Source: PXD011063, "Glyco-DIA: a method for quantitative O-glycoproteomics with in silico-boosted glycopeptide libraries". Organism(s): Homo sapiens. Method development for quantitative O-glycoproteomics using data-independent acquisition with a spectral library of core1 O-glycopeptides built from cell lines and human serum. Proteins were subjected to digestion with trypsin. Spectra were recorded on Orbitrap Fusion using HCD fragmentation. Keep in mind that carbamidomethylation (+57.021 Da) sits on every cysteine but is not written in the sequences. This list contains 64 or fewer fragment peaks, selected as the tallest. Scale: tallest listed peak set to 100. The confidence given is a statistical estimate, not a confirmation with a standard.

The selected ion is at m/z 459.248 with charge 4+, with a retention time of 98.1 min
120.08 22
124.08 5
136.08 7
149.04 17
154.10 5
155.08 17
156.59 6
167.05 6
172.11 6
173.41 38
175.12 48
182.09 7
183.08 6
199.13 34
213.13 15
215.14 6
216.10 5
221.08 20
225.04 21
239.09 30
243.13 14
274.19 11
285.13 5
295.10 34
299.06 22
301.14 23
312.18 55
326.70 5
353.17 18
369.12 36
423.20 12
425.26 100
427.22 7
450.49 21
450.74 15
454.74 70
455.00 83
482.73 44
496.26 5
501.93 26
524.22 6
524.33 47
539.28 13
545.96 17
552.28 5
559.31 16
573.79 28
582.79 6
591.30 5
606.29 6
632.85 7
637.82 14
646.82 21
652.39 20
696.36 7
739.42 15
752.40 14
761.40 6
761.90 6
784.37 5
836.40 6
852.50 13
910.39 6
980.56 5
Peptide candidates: {"QALEQFHQLSQVLHR": 0.99}
Modified residues: none
Intensity explained: 58%
Protein: Anaphase-promoting complex subunit 2 (ANAPC2, Q9UJX6)
Protein positions: 235-249
Peaks accounted for:
120.08 22 immonium F
124.08 5 unknown
136.08 7 unknown
149.04 17 unknown
154.10 5 unknown
155.08 17 unknown
156.59 6 y2^2
167.05 6 unknown
172.11 6 a2
173.41 38 unknown
175.12 48 y1
182.09 7 b2-H2O
183.08 6 b2-NH3
199.13 34 unknown
213.13 15 y3^2
215.14 6 LE-CO internal
216.10 5 SQ internal
221.08 20 unknown
225.04 21 unknown
239.09 30 unknown
243.13 14 LE internal
274.19 11 unknown
285.13 5 FH internal
295.10 34 unknown
299.06 22 unknown
301.14 23 unknown
312.18 55 y2
326.70 5 y5^2
353.17 18 unknown
369.12 36 unknown
423.20 12 unknown
425.26 100 y3
427.22 7 unknown
450.49 21 unknown
450.74 15 unknown
454.74 70 precursor-H2O^4
455.00 83 precursor-NH3^4
482.73 44 b8-H2O^2
496.26 5 unknown
501.93 26 unknown
524.22 6 unknown
524.33 47 y4
539.28 13 b9-H2O^2
545.96 17 unknown
552.28 5 b5-H2O
559.31 16 y9^2
573.79 28 unknown
582.79 6 b10-H2O^2
591.30 5 unknown
606.29 6 unknown
632.85 7 y10^2
637.82 14 unknown
646.82 21 b11-H2O^2
652.39 20 y5
696.36 7 b12-H2O^2
739.42 15 y6
752.40 14 y12-H2O^2
761.40 6 y12^2
761.90 6 b13^2
784.37 5 unknown
836.40 6 b7-H2O
852.50 13 y7
910.39 6 unknown
980.56 5 y8